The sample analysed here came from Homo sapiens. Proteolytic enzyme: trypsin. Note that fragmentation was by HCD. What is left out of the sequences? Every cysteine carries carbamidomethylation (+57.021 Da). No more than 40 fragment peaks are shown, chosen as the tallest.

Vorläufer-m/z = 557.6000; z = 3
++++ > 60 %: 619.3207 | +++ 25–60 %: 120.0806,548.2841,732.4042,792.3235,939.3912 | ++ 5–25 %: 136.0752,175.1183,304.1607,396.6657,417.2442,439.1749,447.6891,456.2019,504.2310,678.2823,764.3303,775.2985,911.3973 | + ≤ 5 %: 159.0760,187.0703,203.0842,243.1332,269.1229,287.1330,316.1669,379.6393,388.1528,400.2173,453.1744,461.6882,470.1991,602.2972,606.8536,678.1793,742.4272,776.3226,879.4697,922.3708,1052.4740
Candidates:
#1 YERDNNFLAMLER (secure)
PTMs: none
Formula: C72H111N21O23S
Species: Homo sapiens
Measured neutral mass: 1669.778 Da
Order taken from the database: Y1-N5
Assigned peaks: 175.1183: y1 | 304.1607: y2 | 417.2442: y3 | 548.2841: y4 | 619.3207: y5 | 732.4042: y6 | 879.4697: y7 | 678.2823: b5 | 792.3235: b6 | 396.6657: b6++ | 939.3912: b7 | 470.1991: b7++ | 1052.4740: b8 | 287.1330: y2-NH3 | 400.2173: y3-NH3 | 602.2972: y5-NH3 | 775.2985: b6-NH3 | 388.1528: b6-NH3++ | 922.3708: b7-NH3 | 461.6882: b7-NH3++ | 764.3303: a6 | 911.3973: a7 | 203.0842: internal AM | 243.1332: internal LE | 316.1669: internal LAM | 120.0806: imm(F) | 136.0752: imm(Y)